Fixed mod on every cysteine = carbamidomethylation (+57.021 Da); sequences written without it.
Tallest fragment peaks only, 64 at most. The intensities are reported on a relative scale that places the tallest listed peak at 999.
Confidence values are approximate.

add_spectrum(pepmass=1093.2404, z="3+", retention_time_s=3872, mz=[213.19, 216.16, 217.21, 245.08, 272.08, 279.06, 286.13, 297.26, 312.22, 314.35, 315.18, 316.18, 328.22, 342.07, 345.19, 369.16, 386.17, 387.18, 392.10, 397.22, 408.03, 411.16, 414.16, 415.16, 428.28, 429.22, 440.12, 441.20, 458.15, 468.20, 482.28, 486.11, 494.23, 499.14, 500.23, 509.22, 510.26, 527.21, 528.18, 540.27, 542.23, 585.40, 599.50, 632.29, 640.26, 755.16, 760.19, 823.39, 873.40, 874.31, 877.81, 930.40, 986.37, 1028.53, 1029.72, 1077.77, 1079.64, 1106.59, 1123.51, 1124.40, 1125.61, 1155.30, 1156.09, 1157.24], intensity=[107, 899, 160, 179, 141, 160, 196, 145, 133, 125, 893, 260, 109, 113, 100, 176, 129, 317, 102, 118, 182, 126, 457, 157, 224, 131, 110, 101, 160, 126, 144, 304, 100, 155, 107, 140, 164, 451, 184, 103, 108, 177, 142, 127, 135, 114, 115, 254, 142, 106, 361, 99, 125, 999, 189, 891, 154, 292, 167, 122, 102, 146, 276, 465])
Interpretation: SQVVLIDITGVPVVDT[Phospho]MVAHHIIQASEAVR (75%)
Observed mass: 3276.699 Da
Interpreted peaks: y18++ = 1028.53, b2 = 216.16, b3 = 315.18, b20++ or y20-H3PO4++ = 1077.77, b4 = 414.16, b5 = 527.21, b5 iso1 = 528.18, y10 = 1123.51, b5-NH3 = 510.26, b4 iso1 = 415.16, y21++ = 1155.30, y8 = 873.40, b5-H2O = 509.22, b6 = 640.26, a4 = 386.17, y6 = 632.29, y9 = 986.37, y10 iso1 = 1124.40, y7 = 760.19, y3 = 345.19

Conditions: The sample was obtained from Bacillus subtilis subsp. subtilis NCIB 3610 = ATCC 6051 = DSM 10. Sample details: strain: NCIB 3610; material: pellicle biofilm cells; time: 32 h. The proteins had been digested by trypsin. The fragmentation method was HCD. The fragment scans are low resolution (about ±0.5 m/z).